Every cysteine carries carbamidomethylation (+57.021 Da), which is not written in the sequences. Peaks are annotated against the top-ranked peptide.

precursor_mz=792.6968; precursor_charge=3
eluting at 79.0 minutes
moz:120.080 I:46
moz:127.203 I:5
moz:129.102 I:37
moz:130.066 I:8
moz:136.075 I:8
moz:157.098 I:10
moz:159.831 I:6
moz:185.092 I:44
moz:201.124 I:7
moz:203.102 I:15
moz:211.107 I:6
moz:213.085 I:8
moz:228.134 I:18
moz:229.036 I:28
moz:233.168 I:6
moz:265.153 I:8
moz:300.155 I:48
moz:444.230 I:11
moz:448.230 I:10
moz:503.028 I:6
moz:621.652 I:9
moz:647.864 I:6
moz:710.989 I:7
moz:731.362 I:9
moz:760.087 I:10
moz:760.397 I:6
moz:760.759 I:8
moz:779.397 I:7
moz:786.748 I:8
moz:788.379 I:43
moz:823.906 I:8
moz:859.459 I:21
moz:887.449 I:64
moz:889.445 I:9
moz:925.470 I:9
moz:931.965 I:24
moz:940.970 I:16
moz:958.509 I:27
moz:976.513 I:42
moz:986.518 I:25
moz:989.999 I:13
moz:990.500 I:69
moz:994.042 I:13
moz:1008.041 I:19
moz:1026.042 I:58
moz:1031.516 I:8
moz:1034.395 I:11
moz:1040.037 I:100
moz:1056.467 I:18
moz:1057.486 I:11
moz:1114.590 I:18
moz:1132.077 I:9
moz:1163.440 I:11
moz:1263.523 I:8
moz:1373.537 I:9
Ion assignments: [(265.153, "y2+"), (1034.395, "y8+"), (1163.440, "y9+"), (448.230, "b3+"), (731.362, "b5+"), (788.379, "b6+"), (887.449, "b7+"), (444.230, "b7++"), (986.518, "b8+"), (1114.590, "b9+"), (1056.467, "b17++"), (1373.537, "y11-NH3+"), (859.459, "a7+"), (120.080, "F immonium"), (136.075, "Y immonium")]
Top candidate: RQYPWGVVQVENENHCDFV
Probability: 0.99
Modifications: only the fixed ones
Calculated mass: 2375.0753 Da
Explained intensity: 29%
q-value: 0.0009
Precursor neutral mass: 2375.069 Da

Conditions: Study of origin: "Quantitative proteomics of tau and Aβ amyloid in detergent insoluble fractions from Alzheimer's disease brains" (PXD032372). The sample was sourced from Homo sapiens. For digestion, Lys-N was used. The mass spectrometer used was Orbitrap Eclipse, with HCD as the fragmentation method.